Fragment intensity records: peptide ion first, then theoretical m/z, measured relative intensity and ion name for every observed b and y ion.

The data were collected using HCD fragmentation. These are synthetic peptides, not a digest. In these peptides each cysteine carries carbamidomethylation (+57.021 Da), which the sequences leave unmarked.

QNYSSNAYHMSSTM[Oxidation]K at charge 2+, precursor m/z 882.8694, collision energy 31
[243.1088:82] b2
[294.1482:20] y2
[406.1721:43] b3
[569.2599:45] y5
[680.2870:13] y12(2+)
[700.3004:57] y6
[761.8187:18] y13(2+)
[818.8401:37] y14(2+)
[837.3593:100] y7
[1000.4227:57] y8
[1071.4598:20] y9
[1185.5027:21] y10
[1196.4789:19] b10
[1272.5348:50] y11
[1359.5668:36] y12
[1522.6301:20] y13

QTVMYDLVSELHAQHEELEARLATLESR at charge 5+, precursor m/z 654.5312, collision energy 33
[175.1190:8] y1
[230.1135:9] b2
[262.1510:26] y2
[329.1819:5] b3
[391.1936:2] y3
[460.2224:2] b4
[463.2562:1] y12(3+)
[473.2774:1] y8(2+)
[504.2776:1] y4
[508.7960:22] y9(2+)
[551.9567:4] y14(3+)
[573.3173:5] y10(2+)
[605.3253:10] y5
[618.3219:6] y16(3+)
[629.8593:10] y11(2+)
[664.0082:35] y17(3+)
[676.3624:3] y6
[694.3806:11] y12(2+)
[701.7029:21] y18(3+)
[738.3127:6] b6
[744.7171:9] y19(3+)
[758.9019:9] y13(2+)
[773.7278:100] y20(3+)
[789.4465:2] y7
[806.7505:42] y21(3+)
[827.4314:12] y14(2+)
[844.4453:16] y22(3+)
[851.3968:2] b7
[882.7876:19] y23(3+)
[891.4607:10] y15(2+)
[926.9792:18] y16(2+)
[937.1420:9] y24(3+)
[980.8222:2] y25(3+)
[995.5087:10] y17(2+)
[1052.0507:4] y18(2+)
[1160.0880:4] y20(2+)

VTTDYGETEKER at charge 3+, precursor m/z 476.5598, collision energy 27
[175.1190:2] y1
[201.1234:18] b2
[216.6319:1] y3(2+)
[281.1532:1] y4(2+)
[304.1616:2] y2
[331.6770:2] y5(2+)
[396.1983:1] y6(2+)
[417.1980:1] b4
[424.7090:7] y7(2+)
[432.2565:3] y3
[506.2407:41] y8(2+)
[561.2991:2] y4
[563.7542:24] y9(2+)
[614.2780:100] y10(2+)
[662.3468:8] y5
[664.8019:61] y11(2+)
[791.3893:3] y6
[848.4108:13] y7
[1011.4742:6] y8
[1126.5011:4] y9

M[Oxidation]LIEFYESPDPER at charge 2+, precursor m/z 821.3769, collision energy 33
[175.1190:15] y1
[261.1267:50] b2
[374.2108:59] b3
[401.2143:100] y3
[503.2534:9] b4
[516.2413:2] y4
[613.2940:14] y5
[650.3218:2] b5
[700.3260:29] y6
[813.3851:1] b6
[829.3687:24] y7
[992.4319:36] y8
[1139.5004:36] y9
[1268.5430:49] y10
[1381.6271:27] y11
[1494.7111:2] y12

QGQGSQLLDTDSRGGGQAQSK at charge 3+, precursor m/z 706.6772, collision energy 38
[147.1128:37] y1
[186.0873:58] b2
[234.1448:100] y2
[314.1459:17] b3
[362.2034:12] y3
[371.1674:5] b4
[433.2405:20] y4
[444.7359:2] y9(2+)
[458.1994:4] b5
[488.2520:67] y10(2+)
[545.7654:5] y11(2+)
[596.2892:41] y12(2+)
[618.3206:4] y6
[653.8027:43] y13(2+)
[675.3420:3] y7
[710.3448:47] y14(2+)
[732.3635:14] y8
[766.8868:30] y15(2+)
[779.3662:4] b16(2+)
[830.9161:7] y16(2+)
[902.9428:11] y18(2+)
[975.4966:21] y10
[1090.5236:8] y11
[1143.5277:4] b11
[1191.5713:12] y12
[1306.5981:21] y13
[1386.6608:3] b13
[1419.6823:14] y14
[1532.7664:6] y15

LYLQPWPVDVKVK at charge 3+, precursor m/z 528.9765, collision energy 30
[147.1128:4] y1
[246.1812:4] y2
[277.1547:42] b2
[374.2762:6] y3
[390.2387:9] b3
[392.7500:20] y7(2+)
[473.3446:8] y4
[485.7896:3] y8(2+)
[518.2973:12] b4
[534.3160:22] y9(2+)
[588.3715:17] y5
[615.3501:8] b5
[687.4399:11] y6
[784.4927:100] y7
[801.4294:5] b6
[970.5720:2] y8
[1067.6248:29] y9

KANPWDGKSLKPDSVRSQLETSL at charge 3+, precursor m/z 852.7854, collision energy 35
[132.1019:38] y1
[200.1394:20] b2
[219.1339:63] y2
[314.1823:59] b3
[492.7485:8] b9(2+)
[597.3143:14] b5
[613.3380:19] b11(2+)
[712.3413:36] b6
[897.4577:17] b8
[980.5209:8] y18(2+)
[984.4897:12] b9
[1097.5739:17] b10
[1119.0873:11] b20(2+)
[1119.6005:52] y10
[1122.0869:12] y20(2+)
[1234.6273:9] y11
[1331.6802:100] y12
[1459.7751:10] y13